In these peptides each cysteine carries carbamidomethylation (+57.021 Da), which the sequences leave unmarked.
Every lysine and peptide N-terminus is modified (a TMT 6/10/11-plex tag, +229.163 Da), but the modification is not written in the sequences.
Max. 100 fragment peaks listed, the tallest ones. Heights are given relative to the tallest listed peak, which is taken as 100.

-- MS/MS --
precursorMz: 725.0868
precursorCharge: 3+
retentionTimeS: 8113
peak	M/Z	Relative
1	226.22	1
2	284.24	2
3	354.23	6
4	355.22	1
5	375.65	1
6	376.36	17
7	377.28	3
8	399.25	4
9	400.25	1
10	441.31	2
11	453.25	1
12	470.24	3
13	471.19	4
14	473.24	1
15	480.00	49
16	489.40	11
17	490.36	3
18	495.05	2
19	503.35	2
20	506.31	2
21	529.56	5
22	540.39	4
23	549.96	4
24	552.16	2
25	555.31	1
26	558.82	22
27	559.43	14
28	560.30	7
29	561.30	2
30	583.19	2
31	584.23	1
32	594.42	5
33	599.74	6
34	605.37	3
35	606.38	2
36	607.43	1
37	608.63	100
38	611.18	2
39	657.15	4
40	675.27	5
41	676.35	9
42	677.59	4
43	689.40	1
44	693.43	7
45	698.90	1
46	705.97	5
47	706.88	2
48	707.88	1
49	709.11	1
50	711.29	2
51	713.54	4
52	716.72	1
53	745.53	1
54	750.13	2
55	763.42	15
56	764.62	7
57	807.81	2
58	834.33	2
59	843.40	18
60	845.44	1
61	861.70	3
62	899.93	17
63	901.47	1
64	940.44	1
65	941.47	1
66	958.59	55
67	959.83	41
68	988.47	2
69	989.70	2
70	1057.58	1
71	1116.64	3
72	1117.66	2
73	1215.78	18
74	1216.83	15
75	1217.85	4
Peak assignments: y1+ +K = 376.36, y2+ +I = 489.40, y4+ +DA = 675.27, y5+ +W = 861.70, y6+ +P = 958.59, y6++ = 480.00, y7++ +V = 529.56, y10++ +PQQ = 705.97, b3+ +YLV = 605.37, b4+ +A = 676.35, b5+ +S = 763.42, b7+ +PQ = 988.47, b7++ = 495.05, b8+ +Q = 1116.64, b8++ = 558.82, b9+ +V = 1215.78, b9++ = 608.63, b14++ = 899.93, b8-H2O++ = 549.96, y5-H2O+ or b13++ = 843.40, y1+ iso1 = 377.28, y2+ iso1 = 490.36, b3+ iso1 = 606.38, b5+ iso1 = 764.62, b8+ iso1 = 1117.66, b9+ iso1 = 1216.83
Candidate peptides: {"YLVASPQQVPWDAIK": "99%"}
Modifications: only the fixed ones
Formula: C97[13C]8H163N21[15N]2O26
Mass error: +1.7 ppm
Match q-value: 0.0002
Organism: Paratrimastix pyriformis
Observed mass: 2172.239 Da
Order not shown by the fragments: Y1-V3, P6-Q7, D12-A13

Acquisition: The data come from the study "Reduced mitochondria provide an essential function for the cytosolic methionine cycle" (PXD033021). Material from Paratrimastix pyriformis was analysed. The digesting enzyme was trypsin. The fragmentation method was CID, and the measurements were made on Orbitrap Fusion. MS2 resolution: low (0.5 m/z tolerance).